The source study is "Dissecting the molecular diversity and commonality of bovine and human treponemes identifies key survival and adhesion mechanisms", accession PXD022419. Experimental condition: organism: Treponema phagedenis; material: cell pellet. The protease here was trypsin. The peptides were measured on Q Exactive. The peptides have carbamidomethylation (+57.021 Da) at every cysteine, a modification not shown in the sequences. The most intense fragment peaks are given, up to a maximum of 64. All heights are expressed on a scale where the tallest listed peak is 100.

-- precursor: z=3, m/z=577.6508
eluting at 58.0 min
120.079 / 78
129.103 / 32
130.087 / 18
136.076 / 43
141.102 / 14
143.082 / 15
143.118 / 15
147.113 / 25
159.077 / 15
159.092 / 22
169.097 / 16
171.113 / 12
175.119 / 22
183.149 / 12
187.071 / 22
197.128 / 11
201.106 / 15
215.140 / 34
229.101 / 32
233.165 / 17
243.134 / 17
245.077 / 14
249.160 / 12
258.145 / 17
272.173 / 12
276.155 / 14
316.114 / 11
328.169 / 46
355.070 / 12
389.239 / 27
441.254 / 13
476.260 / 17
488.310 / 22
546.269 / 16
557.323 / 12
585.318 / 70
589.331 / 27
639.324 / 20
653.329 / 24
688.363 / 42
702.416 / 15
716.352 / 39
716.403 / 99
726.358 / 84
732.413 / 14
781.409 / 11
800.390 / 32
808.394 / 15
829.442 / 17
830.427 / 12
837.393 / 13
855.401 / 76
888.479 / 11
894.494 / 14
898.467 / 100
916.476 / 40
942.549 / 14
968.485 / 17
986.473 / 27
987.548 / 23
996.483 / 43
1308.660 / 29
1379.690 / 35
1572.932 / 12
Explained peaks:
120.079,b_2-NH3²⁺
129.103,y_1-H2O
130.087,y_1-NH3
147.113,y_1
258.145,y_2-H2O
276.155,y_2
328.169,internal VPM
389.239,y_3
441.254,internal PMVI
488.310,y_4
557.323,a_5
585.318,b_5
688.363,a_6
716.352,b_6
716.403,y_6
829.442,b_7
888.479,a_8
898.467,b_8-H2O
916.476,b_8
Top hit: VRPTMMLSVPMVIEK
Confidence: very high
Mods: none
Formula: C76H135N19O20S3
Calculated monoisotopic mass: 1729.9293 Da
Protein match: AMP-binding enzyme (FUT82_16200, A0A0B7GZZ9)
Residues: 246-260
Observed mass: 1729.931 Da
Order not shown by the fragments: V1-M5, P10-M11